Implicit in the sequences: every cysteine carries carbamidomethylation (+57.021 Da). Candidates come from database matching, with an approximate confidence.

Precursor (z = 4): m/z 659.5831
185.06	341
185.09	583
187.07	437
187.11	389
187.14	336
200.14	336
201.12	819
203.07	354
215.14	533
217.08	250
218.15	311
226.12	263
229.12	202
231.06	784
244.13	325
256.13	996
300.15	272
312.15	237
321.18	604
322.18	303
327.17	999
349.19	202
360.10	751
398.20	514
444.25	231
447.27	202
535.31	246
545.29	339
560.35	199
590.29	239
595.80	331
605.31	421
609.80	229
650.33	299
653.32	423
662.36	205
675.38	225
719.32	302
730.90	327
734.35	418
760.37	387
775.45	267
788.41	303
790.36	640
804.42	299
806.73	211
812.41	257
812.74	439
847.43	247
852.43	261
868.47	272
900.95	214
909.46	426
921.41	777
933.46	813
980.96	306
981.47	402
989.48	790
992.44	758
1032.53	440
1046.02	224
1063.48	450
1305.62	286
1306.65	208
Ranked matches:
- SIKDTICNQDERISKLEQQMAK (confidence 99%)
Molecular formula: C108H187N33O39S2
Monoisotopic mass: 2634.3105 Da
Protein match: Coronin-1C (CORO1C, Q9ULV4)
Location: 450-471
Taxon: Homo sapiens
Residues whose order the peaks leave open: S1-I2, K3-D4, N8-Q9, E11-K15, A21-K22
Matched peaks: 200.14 (y(2)-H2O), 201.12 (b(2)), 218.15 (y(2)), 321.18 (b(6)-NH3++), 349.19 (y(3)), 444.25 (b(4)), 545.29 (b(5)), 605.31 (y(5)), 730.90 (y(12)++), 734.35 (y(6)), 788.41 (y(13)++), 806.73 (b(20)+++), 812.41 (y(20)+++), 812.74 (y(20)+++ isotope), 847.43 (y(7)), 900.95 (y(15)-NH3++), 909.46 (y(15)++), 980.96 (y(16)-NH3++), 981.47 (y(16)-NH3++ isotope), 989.48 (y(16)++), 1046.02 (y(17)++)

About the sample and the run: Taxonomy: Homo sapiens. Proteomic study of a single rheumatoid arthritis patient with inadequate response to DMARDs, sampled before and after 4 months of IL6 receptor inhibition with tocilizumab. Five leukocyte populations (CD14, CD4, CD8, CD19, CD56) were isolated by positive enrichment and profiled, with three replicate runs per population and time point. Recorded for this sample: clinical group: rheumatoid arthritis; material: CD14+ monocytes; method: LC-MS/MS Q Exactive. The proteins had been digested by trypsin. Frag. method: HCD.